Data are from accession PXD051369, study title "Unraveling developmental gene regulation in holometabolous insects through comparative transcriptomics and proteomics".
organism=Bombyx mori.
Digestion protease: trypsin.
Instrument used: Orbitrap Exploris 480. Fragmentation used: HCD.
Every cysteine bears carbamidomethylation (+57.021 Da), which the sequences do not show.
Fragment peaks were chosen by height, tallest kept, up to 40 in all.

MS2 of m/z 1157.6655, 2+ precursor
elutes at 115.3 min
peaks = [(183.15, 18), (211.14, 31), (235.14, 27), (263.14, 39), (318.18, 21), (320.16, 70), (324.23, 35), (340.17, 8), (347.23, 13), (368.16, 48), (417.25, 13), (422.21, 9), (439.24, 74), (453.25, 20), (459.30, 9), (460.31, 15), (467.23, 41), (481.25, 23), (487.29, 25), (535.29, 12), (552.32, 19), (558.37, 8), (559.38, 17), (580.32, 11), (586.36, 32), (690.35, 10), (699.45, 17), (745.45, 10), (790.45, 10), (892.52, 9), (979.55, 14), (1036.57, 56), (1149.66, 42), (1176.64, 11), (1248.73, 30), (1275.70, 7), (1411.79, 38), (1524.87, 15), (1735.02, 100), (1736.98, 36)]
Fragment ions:
183.15	int(IP-CO)
211.14	int(IP)
235.14	a2
263.14	b2
318.18	int(GFI)
320.16	b3
324.23	int(IPL)
347.23	y3
368.16	int(YGF)
439.24	a4
460.31	y4
467.23	b4
481.25	int(YGFI)
487.29	int(PLLY)
552.32	a5
559.38	y5
580.32	b5
586.36	int(PLLYV)
699.45	int(PLLYVI)
745.45	y7
790.45	b7
892.52	y8
979.55	y9
1036.57	y10
1149.66	y11
1248.73	y12
1411.79	y13
1524.87	y14
1735.02	y16
Proposed peptide: VYGFIPLLYVIGSFADVLSLK, secure, 99%
Error: +6.0 ppm; Bonds covered: 15 of 20; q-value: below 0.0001; Protein match: Uncharacterized protein (101742472, A0A8R2ARY0); Residues: 268-288; Taxon: Bombyx mori; Order not fixed by the main ion series: V1-Y2, P6-L7, A15-D16, S19-K21